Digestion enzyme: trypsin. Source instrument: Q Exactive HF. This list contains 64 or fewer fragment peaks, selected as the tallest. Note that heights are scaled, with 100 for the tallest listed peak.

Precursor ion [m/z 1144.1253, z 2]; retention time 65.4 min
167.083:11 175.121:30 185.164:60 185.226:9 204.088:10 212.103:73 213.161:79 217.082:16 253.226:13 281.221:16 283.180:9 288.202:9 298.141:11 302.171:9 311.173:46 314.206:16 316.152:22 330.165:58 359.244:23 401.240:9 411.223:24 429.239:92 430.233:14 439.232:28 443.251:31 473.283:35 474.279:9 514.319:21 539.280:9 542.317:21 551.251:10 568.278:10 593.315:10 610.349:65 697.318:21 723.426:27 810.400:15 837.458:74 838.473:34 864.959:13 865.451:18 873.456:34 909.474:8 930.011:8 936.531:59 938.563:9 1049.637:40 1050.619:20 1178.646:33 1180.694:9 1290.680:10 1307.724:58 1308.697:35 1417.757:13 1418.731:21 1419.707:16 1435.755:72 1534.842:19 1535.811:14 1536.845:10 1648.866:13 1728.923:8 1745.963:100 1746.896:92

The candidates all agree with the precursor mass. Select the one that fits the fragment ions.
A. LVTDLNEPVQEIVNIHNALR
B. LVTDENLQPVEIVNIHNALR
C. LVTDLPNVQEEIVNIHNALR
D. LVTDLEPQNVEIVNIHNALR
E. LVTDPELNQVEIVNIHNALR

C, sequence LVTDLPNVQEEIVNIHNALR.

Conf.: 0.99
Fragment ions:
m/z 175.121: y1
m/z 185.164: a2
m/z 212.103: internal PN
m/z 213.161: b2
m/z 217.082: internal TD
m/z 288.202: y2
m/z 298.141: internal VTD-H2O
m/z 311.173: internal PNV
m/z 314.206: b3
m/z 316.152: internal VTD
m/z 330.165: internal TDL
m/z 359.244: y3
m/z 401.240: a4
m/z 411.223: b4-H2O
m/z 429.239: b4
m/z 439.232: internal PNVQ
m/z 473.283: y4
m/z 542.317: b5
m/z 593.315: y5-NH3
m/z 610.349: y5
m/z 697.318: internal PNVQEE
m/z 723.426: y6
m/z 837.458: y7
m/z 864.959: y15-NH3^2
m/z 873.456: y15^2
m/z 930.011: y16^2
m/z 936.531: y8
m/z 1049.637: y9
m/z 1178.646: y10
m/z 1290.680: y11-NH3
m/z 1307.724: y11
m/z 1417.757: y12-H2O
m/z 1418.731: y12-NH3
m/z 1435.755: y12
m/z 1534.842: y13
m/z 1648.866: y14
m/z 1728.923: y15-NH3
m/z 1745.963: y15